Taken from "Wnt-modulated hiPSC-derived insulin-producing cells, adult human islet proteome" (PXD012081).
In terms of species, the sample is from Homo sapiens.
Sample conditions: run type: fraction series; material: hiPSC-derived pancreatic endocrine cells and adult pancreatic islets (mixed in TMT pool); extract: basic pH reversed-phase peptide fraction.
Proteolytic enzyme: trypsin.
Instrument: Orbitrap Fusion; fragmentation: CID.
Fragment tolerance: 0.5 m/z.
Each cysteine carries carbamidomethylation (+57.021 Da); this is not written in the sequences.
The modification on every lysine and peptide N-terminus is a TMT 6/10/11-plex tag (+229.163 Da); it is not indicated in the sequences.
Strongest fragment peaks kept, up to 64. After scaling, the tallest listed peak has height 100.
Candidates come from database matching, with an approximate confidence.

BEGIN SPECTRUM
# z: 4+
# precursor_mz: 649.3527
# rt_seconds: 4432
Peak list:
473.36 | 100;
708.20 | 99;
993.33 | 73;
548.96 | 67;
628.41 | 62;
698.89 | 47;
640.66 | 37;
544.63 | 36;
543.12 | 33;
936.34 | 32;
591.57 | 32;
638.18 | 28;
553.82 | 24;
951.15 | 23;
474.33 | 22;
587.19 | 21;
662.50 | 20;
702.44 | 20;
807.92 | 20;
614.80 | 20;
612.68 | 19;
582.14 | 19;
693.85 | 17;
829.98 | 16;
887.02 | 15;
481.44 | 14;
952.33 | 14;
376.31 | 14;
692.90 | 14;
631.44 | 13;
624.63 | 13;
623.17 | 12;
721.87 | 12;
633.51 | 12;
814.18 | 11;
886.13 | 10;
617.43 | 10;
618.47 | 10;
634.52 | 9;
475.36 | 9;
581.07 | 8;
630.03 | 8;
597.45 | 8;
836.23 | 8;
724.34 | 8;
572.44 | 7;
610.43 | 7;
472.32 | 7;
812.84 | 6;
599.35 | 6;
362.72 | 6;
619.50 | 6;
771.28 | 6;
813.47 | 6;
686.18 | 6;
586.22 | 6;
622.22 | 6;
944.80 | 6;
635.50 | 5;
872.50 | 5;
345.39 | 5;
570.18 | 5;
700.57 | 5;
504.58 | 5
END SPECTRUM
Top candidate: DGSAFEDGLRHPFIVNHPK, probability 99%
PTMs: only the fixed ones; Formula: C112[13C]8H182N30[15N]2O32; Precursor mass error: +0.4 ppm; Cleavages seen: 8 of 18; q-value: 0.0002; Neutral mass: 2593.382 Da; Order taken from the database: D1-E6, G8-F13
Ions assigned:
y4^2 362.72
y1 376.31
y2 473.36
y2 isotope 474.33
b14^3 591.57
b16^3 662.50
b11-H2O^2 698.89
b11^2 or b17^3 708.20
y4 724.34
b13^2 829.98
b6 836.23
b14^2 886.13
y6 936.34
b7 951.15
b7 isotope 952.33
b16^2 993.33